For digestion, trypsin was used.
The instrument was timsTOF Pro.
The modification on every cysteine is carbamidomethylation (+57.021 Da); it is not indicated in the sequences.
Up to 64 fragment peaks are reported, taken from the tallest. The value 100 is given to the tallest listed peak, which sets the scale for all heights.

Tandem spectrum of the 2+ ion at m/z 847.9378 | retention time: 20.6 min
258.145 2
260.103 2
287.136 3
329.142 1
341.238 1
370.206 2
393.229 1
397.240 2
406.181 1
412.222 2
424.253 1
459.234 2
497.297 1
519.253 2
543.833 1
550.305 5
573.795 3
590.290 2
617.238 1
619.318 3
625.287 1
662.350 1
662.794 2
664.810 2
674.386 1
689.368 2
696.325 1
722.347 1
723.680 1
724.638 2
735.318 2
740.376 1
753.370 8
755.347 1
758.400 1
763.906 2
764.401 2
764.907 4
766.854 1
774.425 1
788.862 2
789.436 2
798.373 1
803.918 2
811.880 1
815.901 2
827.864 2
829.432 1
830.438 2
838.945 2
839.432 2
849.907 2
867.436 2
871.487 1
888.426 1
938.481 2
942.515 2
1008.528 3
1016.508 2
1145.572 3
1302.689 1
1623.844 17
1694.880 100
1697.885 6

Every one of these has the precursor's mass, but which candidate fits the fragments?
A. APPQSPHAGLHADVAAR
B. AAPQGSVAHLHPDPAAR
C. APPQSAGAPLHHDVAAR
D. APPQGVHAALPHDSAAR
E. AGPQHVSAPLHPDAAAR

Answer: D (APPQGVHAALPHDSAAR). Matched b and y fragment ions: 2 for A, 1 for B, 2 for C, 10 for D and 1 for E.

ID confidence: 99%
Annotated peaks:
393.229: int HAAL
519.253: y5
550.305: b6
740.376: b8-18
753.370: y7
758.400: b8
763.906: y15(2+)
764.401: y15(2+) M+1
764.907: y15(2+) M+2
803.918: y16-17(2+)
829.432: b9
838.945: p-18(2+)
839.432: p-17(2+)
942.515: b10
1008.528: y10
1145.572: y11
1623.844: y16
1694.880: p